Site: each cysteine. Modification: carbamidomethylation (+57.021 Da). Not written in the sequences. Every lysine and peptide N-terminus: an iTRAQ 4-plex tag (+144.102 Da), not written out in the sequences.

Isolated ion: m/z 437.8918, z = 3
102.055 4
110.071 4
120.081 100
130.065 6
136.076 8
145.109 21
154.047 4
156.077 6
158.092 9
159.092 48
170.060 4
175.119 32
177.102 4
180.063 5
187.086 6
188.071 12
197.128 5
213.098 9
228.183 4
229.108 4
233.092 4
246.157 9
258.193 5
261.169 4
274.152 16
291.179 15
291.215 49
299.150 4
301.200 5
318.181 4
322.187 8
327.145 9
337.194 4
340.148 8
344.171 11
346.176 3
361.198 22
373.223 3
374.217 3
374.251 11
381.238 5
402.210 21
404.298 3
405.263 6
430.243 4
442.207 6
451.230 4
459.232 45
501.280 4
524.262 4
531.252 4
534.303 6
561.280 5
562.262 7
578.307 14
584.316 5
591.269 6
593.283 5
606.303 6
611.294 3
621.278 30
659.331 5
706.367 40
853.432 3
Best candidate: EQGFLS(-h2o)YWR
Confidence: 80%
Other candidates: none close
Precursor neutral mass: 1310.654 Da
Explained peaks:
102.055 4 imm. E
110.071 4 none
120.081 100 imm. F
130.065 6 none
136.076 8 imm. Y
145.109 21 tag ion
154.047 4 none
156.077 6 none
158.092 9 y1-NH3+
159.092 48 imm. W
170.060 4 none
175.119 32 y1+
177.102 4 none
180.063 5 none
187.086 6 none
188.071 12 none
197.128 5 none
213.098 9 none
228.183 4 none
229.108 4 none
233.092 4 S(-h2o)Y internal
246.157 9 a1+
258.193 5 none
261.169 4 none
274.152 16 b1+
291.179 15 none
291.215 49 none
299.150 4 none
301.200 5 none
318.181 4 GFL internal
322.187 8 none
327.145 9 none
337.194 4 none
340.148 8 none
344.171 11 y2-NH3+
346.176 3 LS(-h2o)Y internal
361.198 22 y2+
373.223 3 none
374.217 3 a2+
374.251 11 none
381.238 5 none
402.210 21 b2+
404.298 3 none
405.263 6 none
430.243 4 none
442.207 6 b3-NH3+
451.230 4 none
459.232 45 b3+
501.280 4 none
524.262 4 y3+
531.252 4 none
534.303 6 none
561.280 5 none
562.262 7 none
578.307 14 a4+
584.316 5 none
591.269 6 none
593.283 5 y4+
606.303 6 b4+
611.294 3 none
621.278 30 none
659.331 5 none
706.367 40 y5+
853.432 3 y6+

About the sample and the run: The sample was taken from Mus musculus. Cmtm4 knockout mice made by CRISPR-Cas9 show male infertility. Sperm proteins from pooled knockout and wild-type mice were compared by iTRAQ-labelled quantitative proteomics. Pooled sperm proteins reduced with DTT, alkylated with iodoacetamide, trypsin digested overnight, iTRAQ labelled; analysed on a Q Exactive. Experimental condition: material: sperm; itraq mix: Cmtm4 knockout and wild type. Enzyme used for proteolysis: trypsin. MS used: Q Exactive.